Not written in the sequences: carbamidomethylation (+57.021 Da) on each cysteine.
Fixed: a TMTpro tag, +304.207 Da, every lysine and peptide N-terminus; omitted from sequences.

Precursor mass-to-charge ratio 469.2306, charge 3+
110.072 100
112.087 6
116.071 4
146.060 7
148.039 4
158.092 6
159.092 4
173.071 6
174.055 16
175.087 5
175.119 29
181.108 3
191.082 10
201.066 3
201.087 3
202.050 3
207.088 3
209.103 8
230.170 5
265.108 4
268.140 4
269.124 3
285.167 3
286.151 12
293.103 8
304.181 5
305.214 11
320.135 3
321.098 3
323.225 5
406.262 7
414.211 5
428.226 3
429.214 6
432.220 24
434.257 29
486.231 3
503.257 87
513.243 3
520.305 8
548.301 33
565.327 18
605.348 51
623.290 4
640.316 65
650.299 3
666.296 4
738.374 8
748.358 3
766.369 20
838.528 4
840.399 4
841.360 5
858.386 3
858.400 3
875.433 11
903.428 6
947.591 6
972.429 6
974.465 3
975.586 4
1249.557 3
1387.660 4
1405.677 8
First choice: ENW(+31.99)HAEQR - 0.90
Elemental formula: C53[13C]7H89N17[15N]2O20
Theoretical neutral mass: 1404.6707 Da
Share of listed intensity explained: 71%
Cleavages seen: 6 of 7
Protein match: Laminin subunit gamma-1 (LAMC1, A0A9F2N4C2)
Location: 510-517
Organism: Python bivittatus
Order not fixed by the main ion series: E6-Q7
Annotation: {"y1": 175.119, "y3": 432.220, "y4": 503.257, "y5": 640.316, "y6": 858.386, "y7": 972.429, "b1": 434.257, "b2": 548.301, "b3": 766.369, "b4": 903.428, "b5": 974.465, "y1-NH3": 158.092, "y2-H2O": 285.167, "y2-NH3": 286.151, "y3-H2O": 414.211, "y4-NH3": 486.231, "y5-NH3": 623.290, "y6-NH3": 841.360, "b3-H2O": 748.358, "a1": 406.262, "a2": 520.305, "a3": 738.374, "a4": 875.433, "precursor": 1405.677, "internal-HA-CO": 181.108, "internal-AE": 201.087, "internal-HA": 209.103, "immonium H": 110.072, "immonium R-NH3": 112.087, "immonium W": 159.092, "intact tag": 305.214}

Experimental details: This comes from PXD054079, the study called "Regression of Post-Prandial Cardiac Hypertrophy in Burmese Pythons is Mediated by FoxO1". The sample analysed here came from Python bivittatus. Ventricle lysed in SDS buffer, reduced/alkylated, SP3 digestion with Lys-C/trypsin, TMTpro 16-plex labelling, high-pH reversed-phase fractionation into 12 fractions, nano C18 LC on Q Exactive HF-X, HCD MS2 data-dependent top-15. The sample: material: heart ventricle tissue; mixed: pooled feeding timepoints (TMT multiplex). Cleavage enzyme: trypsin. MS used: Q Exactive HF-X. Fragments with a clear isotope pattern were recalculated as singly charged ions.